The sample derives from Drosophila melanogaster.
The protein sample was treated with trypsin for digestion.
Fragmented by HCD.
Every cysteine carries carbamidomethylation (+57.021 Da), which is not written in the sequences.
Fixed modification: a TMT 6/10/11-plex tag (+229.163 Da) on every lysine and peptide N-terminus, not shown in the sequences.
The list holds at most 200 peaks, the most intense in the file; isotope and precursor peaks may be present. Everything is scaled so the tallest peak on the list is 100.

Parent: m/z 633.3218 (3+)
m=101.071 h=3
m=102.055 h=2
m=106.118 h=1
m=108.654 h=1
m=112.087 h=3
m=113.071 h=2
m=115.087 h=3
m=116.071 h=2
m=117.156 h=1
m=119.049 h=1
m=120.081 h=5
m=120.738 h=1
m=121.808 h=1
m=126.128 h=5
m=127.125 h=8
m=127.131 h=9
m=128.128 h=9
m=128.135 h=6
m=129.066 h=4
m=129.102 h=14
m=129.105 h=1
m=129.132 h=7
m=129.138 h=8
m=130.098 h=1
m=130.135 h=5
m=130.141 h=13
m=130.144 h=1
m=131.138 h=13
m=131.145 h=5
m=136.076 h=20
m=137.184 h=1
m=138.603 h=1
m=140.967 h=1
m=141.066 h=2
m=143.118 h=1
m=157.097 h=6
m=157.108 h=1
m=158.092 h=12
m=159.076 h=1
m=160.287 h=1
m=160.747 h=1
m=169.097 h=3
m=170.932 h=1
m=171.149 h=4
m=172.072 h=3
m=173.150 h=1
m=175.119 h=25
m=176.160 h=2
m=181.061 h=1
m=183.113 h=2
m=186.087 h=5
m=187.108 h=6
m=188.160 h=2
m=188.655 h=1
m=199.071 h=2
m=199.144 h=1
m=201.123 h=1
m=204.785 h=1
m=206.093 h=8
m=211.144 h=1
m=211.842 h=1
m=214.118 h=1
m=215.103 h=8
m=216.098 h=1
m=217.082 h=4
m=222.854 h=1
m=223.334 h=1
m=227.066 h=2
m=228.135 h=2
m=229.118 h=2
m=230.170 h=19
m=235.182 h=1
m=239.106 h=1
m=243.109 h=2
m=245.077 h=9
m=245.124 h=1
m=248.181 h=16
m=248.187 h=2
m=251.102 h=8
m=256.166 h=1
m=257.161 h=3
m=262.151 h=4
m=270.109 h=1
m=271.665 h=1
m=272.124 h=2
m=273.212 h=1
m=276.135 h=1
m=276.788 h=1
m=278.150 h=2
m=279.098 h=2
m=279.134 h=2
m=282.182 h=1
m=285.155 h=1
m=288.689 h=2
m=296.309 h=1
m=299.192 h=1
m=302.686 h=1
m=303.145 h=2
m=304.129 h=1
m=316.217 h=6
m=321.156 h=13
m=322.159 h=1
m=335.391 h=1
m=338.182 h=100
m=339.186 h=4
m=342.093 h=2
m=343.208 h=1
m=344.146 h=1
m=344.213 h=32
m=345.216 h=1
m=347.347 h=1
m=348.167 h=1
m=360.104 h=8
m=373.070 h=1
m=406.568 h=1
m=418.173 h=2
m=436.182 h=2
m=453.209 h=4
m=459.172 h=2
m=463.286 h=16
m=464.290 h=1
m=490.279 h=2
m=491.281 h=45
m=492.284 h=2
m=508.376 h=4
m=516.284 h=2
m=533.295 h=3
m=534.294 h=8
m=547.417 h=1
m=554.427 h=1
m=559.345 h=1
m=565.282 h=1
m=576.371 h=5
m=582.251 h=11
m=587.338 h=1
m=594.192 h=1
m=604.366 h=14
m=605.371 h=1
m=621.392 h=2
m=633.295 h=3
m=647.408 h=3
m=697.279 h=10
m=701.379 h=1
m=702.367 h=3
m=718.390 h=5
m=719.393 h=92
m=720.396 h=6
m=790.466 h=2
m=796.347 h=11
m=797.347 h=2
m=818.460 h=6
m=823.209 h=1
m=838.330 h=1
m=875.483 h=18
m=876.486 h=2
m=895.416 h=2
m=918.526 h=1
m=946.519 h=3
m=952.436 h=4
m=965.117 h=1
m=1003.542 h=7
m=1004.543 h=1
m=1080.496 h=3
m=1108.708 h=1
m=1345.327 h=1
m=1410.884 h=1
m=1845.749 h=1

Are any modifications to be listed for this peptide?
No reportable modification.

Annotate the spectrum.
338.182: y2, 719.393: b4, 491.281: b2, 344.213: b1, 175.119: y1, 136.076: imm. Y, 230.170: whole tag, 875.483: b6, 463.286: a2, 604.366: b3, 129.102: int VG-CO, 321.156: y2-NH3, 131.138: reporter ion, 130.141: reporter ion, 158.092: y1-NH3, 582.251: y4, 796.347: y6, 697.279: y5, 245.077: int DE, 128.128: reporter ion, 127.131: reporter ion, 251.102: int DY-CO, 129.138: reporter ion, 215.103: int DV, 127.125: reporter ion, 360.104: int DED, 1003.542: b8, 129.132: reporter ion, 157.097: int VG, 316.217: a1, 128.135: reporter ion, 720.396: b4 isotope, 818.460: b5, 187.108: int DV-CO, 126.128: reporter ion, 131.145: reporter ion, 130.135: reporter ion, 186.087: int GAG, 120.081: imm. F, 576.371: a3, 453.209: y3, 952.436: y8, 339.186: y2 isotope, 129.066: int GA, 171.149: int VV-CO, 217.082: int DE-CO, 112.087: imm. R-NH3, 946.519: b7, 101.071: int GA-CO, 702.367: b4-NH3, 1080.496: y10, 790.466: a5, 436.182: y3-NH3, 492.284: b2 isotope, 102.055: imm. E, 279.098: int DY, 227.066: int DE-H2O, 229.118: int ID, 342.093: int DED-H2O, 895.416: y7, 228.135: int VGA, 876.486: b6 isotope, 459.172: int VDED, 272.124: int DVG, 797.347: y6 isotope, 199.144: int VV, 918.526: a7, 130.144: reporter ion, 1004.543: b8 isotope, 157.108: y1-H2O, 201.123: int ID-CO, 605.371: b3 isotope, 345.216: b1 isotope, 464.290: a2 isotope, 322.159: y2-NH3 isotope, 256.166: int GVV, 344.146: int VDE, 285.155: int VGAG, 587.338: b3-NH3, 701.379: b4-H2O

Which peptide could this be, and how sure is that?
NFIDVGAGVVDEDYR - 99%

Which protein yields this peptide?
Deoxyuridine 5'-triphosphate nucleotidohydrolase (dUTPase, Q9V3I1), residues 88 to 102.

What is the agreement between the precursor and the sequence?
By calculation the m/z is 633.3213, which means an error of +0.8 ppm.

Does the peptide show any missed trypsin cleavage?
There are none.